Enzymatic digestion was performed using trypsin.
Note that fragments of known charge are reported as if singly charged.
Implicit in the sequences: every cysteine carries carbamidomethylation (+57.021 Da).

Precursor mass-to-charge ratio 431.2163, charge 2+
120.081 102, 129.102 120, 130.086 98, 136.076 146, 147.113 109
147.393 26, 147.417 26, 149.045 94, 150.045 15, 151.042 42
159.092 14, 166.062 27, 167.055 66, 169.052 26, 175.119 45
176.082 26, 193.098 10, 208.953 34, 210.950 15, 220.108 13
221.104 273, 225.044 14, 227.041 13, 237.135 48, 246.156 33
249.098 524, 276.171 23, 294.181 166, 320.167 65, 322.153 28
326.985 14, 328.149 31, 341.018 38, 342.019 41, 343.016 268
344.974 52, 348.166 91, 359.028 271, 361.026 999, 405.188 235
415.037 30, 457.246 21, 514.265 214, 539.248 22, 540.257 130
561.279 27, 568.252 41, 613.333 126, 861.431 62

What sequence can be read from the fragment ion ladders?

In neutral form, the 2+ precursor at m/z 431.2163 has a mass of 860.418 Da.

For the y series, read from the C-terminus and start from water plus a proton (19.018):
y1 147.113: +128.095 = K
y2 294.181: +147.068 = F
y3 457.246: +163.065 = Y
y4 514.265: +57.019 = G
y5 613.333: +99.068 = V
From the final y ion to the whole peptide (MH+): 248.09 = a gap that fits M(+15.99) + T (order open)

Beginning at a proton (1.007), read the b ions from the N-terminus:
b2 249.098: +248.091 = a gap that fits M(+15.99) + T (order open)
b3 348.166: +99.068 = V
b4 405.188: +57.022 = G
b5 568.252: +163.064 = Y
Remainder from the last b ion to MH+ minus water: 275.16 = a gap that fits F + K (order open)

What the steps support is <gap 248.091>VGYFK; they leave the rest open.

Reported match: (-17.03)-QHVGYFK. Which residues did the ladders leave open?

(-17.03)-QH weighs 248.091, for the gap of 248.091.
Total: 860.418 Da calculated, 860.418 Da from the precursor.

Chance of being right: 99%
Peak identities:
* 120.08 = immonium F
* 129.10 = y1-18
* 130.09 = y1-17
* 136.08 = immonium Y
* 147.11 = y1
* 221.10 = a2
* 237.14 = int. HV
* 249.10 = b2
* 276.17 = y2-18
* 294.18 = y2
* 348.17 = b3
* 405.19 = b4
* 457.25 = y3
* 514.27 = y4
* 540.26 = a5
* 568.25 = b5
* 613.33 = y5
* 861.43 = precursor